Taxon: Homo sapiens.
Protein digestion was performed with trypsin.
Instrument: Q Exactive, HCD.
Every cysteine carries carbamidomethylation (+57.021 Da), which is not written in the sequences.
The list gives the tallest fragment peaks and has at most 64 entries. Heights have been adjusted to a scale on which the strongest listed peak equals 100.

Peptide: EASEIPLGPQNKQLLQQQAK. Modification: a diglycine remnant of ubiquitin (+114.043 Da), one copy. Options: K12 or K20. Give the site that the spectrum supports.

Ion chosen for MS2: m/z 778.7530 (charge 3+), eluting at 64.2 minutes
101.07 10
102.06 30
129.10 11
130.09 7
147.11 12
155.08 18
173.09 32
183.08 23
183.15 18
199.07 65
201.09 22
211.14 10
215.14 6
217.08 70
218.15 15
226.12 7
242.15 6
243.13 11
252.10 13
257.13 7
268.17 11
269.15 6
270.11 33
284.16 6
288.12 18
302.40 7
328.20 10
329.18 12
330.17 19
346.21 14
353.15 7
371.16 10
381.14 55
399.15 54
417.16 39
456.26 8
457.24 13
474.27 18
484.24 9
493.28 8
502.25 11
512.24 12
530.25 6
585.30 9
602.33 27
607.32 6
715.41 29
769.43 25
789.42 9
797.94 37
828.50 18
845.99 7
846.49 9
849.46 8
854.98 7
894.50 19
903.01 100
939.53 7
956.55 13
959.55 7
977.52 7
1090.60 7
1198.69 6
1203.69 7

The signal assigned to y5 at 602.33, y6 at 715.41 and y7 at 828.50 is compatible with K12 and not with K20. K12 bears the modification, and the peptide is EASEIPLGPQNK[+114.0429]QLLQQQAK.

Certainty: 0.99
Peak identities: 101.07 immonium Q | 102.06 a1 | 129.10 y1-18 | 130.09 y1-17 | 147.11 y1 | 155.08 internal GP | 173.09 a2 | 183.08 b2-18 | 183.15 internal IP-28 | 199.07 internal SE-18 | 201.09 b2 | 211.14 internal IP | 215.14 internal EI-28 | 217.08 internal SE | 218.15 y2 | 226.12 internal PQ | 242.15 internal QL | 243.13 internal EI | 257.13 internal QQ | 268.17 internal PLG | 270.11 b3-18 | 288.12 b3 | 328.20 y3-18 | 329.18 y3-17 | 330.17 internal SEI | 346.21 y3 | 399.15 b4-18 | 417.16 b4 | 456.26 y4-18 | 457.24 y4-17 | 474.27 y4 | 493.28 internal PLGPQ | 502.25 a5 | 512.24 b5-18 | 530.25 b5 | 585.30 y5-17 | 602.33 y5 | 607.32 internal PLGPQN | 715.41 y6 | 769.43 y12^2 | 789.42 y13-17^2 | 797.94 y13^2 | 828.50 y7 | 894.50 y15-17^2 | 903.01 y15^2 | 939.53 y8-17 | 956.55 y8 | 959.55 y16^2 | 1198.69 y9